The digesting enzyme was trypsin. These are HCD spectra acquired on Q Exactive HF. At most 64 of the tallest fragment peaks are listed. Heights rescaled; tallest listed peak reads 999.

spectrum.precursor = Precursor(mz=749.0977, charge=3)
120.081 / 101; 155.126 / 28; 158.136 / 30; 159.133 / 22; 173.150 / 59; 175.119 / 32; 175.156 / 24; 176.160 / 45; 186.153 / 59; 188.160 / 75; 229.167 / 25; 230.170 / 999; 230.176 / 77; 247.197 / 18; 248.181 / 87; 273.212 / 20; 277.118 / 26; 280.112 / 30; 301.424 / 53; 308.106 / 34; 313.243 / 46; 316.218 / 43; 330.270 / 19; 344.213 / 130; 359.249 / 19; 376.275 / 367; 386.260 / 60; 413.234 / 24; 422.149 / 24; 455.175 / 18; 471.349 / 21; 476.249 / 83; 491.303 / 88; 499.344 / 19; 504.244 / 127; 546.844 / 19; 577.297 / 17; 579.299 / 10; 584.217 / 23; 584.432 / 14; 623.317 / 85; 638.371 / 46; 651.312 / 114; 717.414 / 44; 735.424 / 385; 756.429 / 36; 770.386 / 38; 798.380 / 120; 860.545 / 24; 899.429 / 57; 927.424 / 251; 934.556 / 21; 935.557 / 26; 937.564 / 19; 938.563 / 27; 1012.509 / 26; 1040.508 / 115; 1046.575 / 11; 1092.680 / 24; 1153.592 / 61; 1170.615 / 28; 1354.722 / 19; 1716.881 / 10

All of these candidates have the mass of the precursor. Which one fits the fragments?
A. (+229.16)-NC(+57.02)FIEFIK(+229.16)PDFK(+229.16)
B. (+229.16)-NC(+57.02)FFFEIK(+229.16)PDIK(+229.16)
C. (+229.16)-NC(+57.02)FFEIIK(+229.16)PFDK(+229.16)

C, sequence (+229.16)-NC(+57.02)FFEIIK(+229.16)PFDK(+229.16).

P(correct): 99%
Peak identities: 120.081 imm(F), 230.170 tag ion, 277.118 int FE, 280.112 int C(+57.02)F-CO, 308.106 int C(+57.02)F, 316.218 a1+, 344.213 b1+, 359.249 y1-NH3+, 376.275 y1+, 455.175 int C(+57.02)FF, 471.349 int IK(+229.16), 476.249 a2+, 491.303 y2+, 504.244 b2+, 546.844 y5++, 584.217 int C(+57.02)FFE, 584.432 int IIK(+229.16), 623.317 a3+, 638.371 y3+, 651.312 b3+, 717.414 y4-H2O+, 735.424 y4+, 770.386 a4+, 798.380 b4+, 899.429 a5+, 927.424 b5+, 1012.509 a6+, 1040.508 b6+, 1092.680 y5+, 1153.592 b7+